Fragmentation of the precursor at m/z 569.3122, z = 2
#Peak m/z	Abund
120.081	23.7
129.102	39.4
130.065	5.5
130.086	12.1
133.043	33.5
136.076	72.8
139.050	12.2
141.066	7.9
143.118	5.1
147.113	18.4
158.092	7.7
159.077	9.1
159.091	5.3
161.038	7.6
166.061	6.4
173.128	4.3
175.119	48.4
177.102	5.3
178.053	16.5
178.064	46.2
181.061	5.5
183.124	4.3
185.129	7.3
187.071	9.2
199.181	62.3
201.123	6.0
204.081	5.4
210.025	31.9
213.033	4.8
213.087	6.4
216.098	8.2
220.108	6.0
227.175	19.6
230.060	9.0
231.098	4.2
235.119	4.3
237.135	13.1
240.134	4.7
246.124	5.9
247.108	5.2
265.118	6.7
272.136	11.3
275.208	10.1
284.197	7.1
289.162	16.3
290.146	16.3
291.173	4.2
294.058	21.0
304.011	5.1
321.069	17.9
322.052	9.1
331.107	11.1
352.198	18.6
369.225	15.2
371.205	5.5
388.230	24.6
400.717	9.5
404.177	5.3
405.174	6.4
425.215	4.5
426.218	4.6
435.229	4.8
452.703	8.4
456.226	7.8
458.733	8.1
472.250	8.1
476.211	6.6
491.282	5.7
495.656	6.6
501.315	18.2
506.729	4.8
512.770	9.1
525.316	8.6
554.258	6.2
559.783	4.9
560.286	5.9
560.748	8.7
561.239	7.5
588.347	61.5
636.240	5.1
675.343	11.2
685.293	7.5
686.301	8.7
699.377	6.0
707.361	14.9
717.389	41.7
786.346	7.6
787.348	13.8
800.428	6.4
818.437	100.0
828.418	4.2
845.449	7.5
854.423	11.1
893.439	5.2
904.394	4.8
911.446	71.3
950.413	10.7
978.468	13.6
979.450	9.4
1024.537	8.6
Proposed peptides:
1. LLGFSESEKK - 0.99
Modifications: none
Theoretical neutral mass: 1136.6077 Da
Matched intensity: 23%
Bond coverage: 7 of 9
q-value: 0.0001
From protein: NACHT, LRR and PYD domains-containing protein 9 (NLRP9, Q7RTR0)
Position in protein: 295-304
Assignments: 147.113 -> y1, 275.208 -> y2, 491.282 -> y4, 707.361 -> y6, 854.423 -> y7, 911.446 -> y8, 456.226 -> y8(2+), 1024.537 -> y9, 512.770 -> y9(2+), 227.175 -> b2, 284.197 -> b3, 129.102 -> y1-H2O, 130.086 -> y1-NH3, 893.439 -> y8-H2O, 199.181 -> a2, 120.081 -> imm. F
Probable co-eluting peptide: C(cam)C(cam)TESLVNR, 2+, precursor 569.75. Ions: 175.119 -> y1, 289.162 -> y2, 321.069 -> b2, 388.230 -> y3, 501.315 -> y4, 588.347 -> y5, 717.389 -> y6, 818.437 -> y7, 978.468 -> y8

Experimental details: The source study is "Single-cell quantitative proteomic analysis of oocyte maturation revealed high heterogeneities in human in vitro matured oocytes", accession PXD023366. The specimen is from Homo sapiens. Recorded for this sample: material: oocyte (single cell); time: germinal vesicle stage; treatment: none (immature). Protease used: trypsin. Precursors were fragmented using HCD; instrument: Q Exactive HF.